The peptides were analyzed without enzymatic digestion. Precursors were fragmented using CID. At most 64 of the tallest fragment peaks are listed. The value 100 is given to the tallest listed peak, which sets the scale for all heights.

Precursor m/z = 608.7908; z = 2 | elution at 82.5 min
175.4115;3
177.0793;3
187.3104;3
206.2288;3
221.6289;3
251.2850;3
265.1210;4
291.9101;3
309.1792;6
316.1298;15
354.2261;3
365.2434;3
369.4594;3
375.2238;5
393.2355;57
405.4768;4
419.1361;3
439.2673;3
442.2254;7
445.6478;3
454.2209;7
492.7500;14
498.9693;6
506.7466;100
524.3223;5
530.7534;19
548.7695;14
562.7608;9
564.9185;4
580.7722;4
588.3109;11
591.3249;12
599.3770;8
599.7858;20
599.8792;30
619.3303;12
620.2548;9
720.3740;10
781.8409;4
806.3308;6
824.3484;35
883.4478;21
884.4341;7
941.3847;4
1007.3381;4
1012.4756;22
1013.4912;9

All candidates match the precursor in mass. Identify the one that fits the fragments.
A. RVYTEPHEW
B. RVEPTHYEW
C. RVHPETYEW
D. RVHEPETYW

C, i.e. RVHPETYEW. Series b and y, matched ions: 4 for A, 5 for B, 8 for C and 5 for D.

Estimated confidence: very high
Explained peaks: b(8)++ (506.7466), b(3) (393.2355), y(6) (824.3484), b(8) (1012.4756), b(7) (883.4478), p-H2O++ (599.7858), y(2)-H2O (316.1298), b(5) (619.3303), b(6) (720.3740), internal PETYE (620.2548), b(7)++ (442.2254), y(6)-H2O (806.3308), b(3)-H2O (375.2238), a(3) (365.2434)